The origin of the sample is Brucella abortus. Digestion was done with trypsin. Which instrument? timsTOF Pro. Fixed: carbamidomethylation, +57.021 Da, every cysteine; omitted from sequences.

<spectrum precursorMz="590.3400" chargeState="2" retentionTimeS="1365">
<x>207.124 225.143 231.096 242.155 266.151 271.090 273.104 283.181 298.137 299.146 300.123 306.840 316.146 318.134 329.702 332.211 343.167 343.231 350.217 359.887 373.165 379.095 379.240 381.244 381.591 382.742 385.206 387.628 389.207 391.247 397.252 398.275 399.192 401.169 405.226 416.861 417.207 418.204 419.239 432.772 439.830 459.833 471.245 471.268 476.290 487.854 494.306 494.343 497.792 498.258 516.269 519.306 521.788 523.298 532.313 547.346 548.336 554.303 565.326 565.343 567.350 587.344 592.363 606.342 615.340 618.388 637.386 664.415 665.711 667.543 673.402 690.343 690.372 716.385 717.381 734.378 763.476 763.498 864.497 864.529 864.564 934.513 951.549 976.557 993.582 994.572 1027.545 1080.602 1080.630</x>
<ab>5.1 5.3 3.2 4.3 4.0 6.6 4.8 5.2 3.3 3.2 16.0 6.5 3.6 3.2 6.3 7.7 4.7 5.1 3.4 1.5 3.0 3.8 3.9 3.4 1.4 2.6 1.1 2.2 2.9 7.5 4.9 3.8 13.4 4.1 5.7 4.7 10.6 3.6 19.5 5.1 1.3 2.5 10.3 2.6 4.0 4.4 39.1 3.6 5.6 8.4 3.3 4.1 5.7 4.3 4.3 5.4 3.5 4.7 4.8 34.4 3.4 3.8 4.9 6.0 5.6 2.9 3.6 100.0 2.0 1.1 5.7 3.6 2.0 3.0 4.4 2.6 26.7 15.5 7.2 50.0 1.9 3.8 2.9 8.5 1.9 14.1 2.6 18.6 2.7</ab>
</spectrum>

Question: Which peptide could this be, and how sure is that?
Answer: VSETVVAPHLK (very high)

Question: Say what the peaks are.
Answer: 231.096 (int ET); 283.181 (y5++); 298.137 (b3-H2O); 316.146 (b3); 397.252 (y3); 399.192 (b4-H2O); 405.226 (int VAPH); 419.239 (int APHL); 432.772 (y8++); 494.306 (y4); 498.258 (b5-H2O); 516.269 (b5); 565.343 (y5); 587.344 (a6); 615.340 (b6); 664.415 (y6); 763.476 (y7); 864.529 (y8); 976.557 (y9-NH3); 993.582 (y9); 1080.602 (y10)

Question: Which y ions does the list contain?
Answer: y3, y4, y5, y6, y7, y8, y9 and y10.

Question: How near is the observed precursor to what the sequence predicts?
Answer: The error is -0.4 ppm, given a calculated m/z of 590.3402.

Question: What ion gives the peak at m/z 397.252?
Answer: The peak at m/z 397.252 comes from y3, that is, the last 3 residues (HLK), charge 1+.

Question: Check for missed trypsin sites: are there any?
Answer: No.